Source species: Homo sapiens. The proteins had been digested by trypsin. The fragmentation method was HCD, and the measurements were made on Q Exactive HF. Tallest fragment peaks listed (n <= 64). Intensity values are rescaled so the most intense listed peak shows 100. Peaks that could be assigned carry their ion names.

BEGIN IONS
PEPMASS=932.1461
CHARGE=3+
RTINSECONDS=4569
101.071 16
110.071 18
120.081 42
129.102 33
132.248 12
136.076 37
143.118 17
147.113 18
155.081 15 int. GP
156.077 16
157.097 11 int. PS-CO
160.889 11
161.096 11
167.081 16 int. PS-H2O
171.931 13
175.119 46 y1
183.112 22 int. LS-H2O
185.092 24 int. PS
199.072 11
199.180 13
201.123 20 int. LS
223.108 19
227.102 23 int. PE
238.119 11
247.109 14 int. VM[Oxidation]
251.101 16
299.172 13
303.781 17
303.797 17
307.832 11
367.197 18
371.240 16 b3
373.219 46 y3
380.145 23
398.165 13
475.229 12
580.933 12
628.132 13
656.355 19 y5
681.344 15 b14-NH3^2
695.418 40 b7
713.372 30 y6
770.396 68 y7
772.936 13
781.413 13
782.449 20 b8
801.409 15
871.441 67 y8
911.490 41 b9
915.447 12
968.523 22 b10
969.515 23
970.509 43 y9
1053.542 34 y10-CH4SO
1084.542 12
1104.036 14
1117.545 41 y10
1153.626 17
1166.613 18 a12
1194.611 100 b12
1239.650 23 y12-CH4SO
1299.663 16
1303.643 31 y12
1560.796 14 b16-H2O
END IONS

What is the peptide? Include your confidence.
RLTGPGLSEGPEPSISVM[Oxidation]VTGGPWPTR, 0.99

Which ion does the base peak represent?
Assignment for m/z 1194.611: b12, i.e. the first 12 residues (RLTGPGLSEGPE), charge 1+.

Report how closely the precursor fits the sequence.
By calculation the m/z is 932.1446, which means an error of +1.6 ppm.

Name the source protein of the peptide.
Marginal zone B- and B1-cell-specific protein (MZB1, Q8WU39), residues 112 to 138.